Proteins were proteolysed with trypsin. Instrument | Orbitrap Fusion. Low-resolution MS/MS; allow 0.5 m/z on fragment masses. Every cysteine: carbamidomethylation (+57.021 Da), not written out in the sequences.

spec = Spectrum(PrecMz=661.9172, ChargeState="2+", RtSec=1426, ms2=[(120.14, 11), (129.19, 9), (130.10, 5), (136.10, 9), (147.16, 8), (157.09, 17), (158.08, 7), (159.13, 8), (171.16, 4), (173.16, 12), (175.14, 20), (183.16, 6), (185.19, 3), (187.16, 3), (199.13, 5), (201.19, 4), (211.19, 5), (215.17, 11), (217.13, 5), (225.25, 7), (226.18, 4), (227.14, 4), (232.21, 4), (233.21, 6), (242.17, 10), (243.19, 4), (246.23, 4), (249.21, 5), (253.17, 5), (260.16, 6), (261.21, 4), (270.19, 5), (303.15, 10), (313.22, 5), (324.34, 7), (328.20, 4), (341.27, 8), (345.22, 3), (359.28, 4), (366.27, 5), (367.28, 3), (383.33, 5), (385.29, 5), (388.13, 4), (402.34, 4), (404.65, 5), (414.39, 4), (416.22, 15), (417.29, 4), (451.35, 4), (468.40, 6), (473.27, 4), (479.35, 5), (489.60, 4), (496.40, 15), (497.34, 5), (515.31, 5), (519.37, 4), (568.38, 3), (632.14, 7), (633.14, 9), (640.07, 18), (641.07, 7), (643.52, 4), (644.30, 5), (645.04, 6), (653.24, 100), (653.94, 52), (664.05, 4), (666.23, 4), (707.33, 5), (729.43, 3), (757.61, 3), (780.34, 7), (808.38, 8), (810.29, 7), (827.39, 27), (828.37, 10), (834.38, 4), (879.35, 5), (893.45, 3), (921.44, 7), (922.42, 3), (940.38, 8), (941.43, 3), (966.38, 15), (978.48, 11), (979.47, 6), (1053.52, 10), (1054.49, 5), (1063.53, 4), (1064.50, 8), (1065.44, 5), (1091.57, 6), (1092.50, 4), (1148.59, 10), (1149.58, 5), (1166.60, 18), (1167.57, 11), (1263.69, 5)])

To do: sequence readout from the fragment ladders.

Converting the precursor at m/z 661.9172 (2+) to neutral mass gives 1321.820 Da.

y ladder as read from the C-terminus, with water plus a proton (19.018) as the base:
y1 175.14: +156.12 = R
y? 515.31: +340.17 = a gap of unknown composition
y? 827.39: +312.08 = possibly R + R
y? 940.38: +112.99 = L/I
y? 1053.52: +113.14 = L/I
y? 1166.60: +113.08 = L/I
Last y ion to MH+: 156.23 = R

b series, N-terminal residue first, counted from a proton (1.007):
b2 270.19: +269.18 = a mass that would fit L/I + R
b4 496.40: +226.21 = a mass that would fit E + P, or L/I + L/I
b6 707.33: +210.93 = a mass that would fit N + P
b7 808.38: +101.05 = T
b8 921.44: +113.06 = L/I
b9 978.48: +57.04 = G
b10 1091.57: +113.09 = L/I
b11 1148.59: +57.02 = G
Last b -> MH+ - H2O (whole peptide): 156.23 = R

Together the steps give RLLL<210.93>TLGLGR, with each open stretch written as its mass. Mass does not tell L from I, so L stands for either.

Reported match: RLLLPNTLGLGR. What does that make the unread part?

210.93 Da is PN, whose residues add up to 211.096.
The whole peptide comes to 1321.819 Da, against 1321.820 measured.

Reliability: near certain, 99%
Fragment ions: 175.14 [y1], 515.31 [y5], 827.39 [y8], 940.38 [y9], 1053.52 [y10], 1166.60 [y11], 270.19 [b2], 496.40 [b4], 707.33 [b6], 808.38 [b7], 921.44 [b8], 978.48 [b9], 1091.57 [b10], 1148.59 [b11], 157.09 [y1-18], 810.29 [y8-17], 242.17 [a2], 893.45 [a8], 653.24 [parent-18^2], 497.34 [b4 isotope], 828.37 [y8 isotope], 941.43 [y9 isotope], 979.47 [b9 isotope], 1054.49 [y10 isotope], 1092.50 [b10 isotope], 1167.57 [y11 isotope]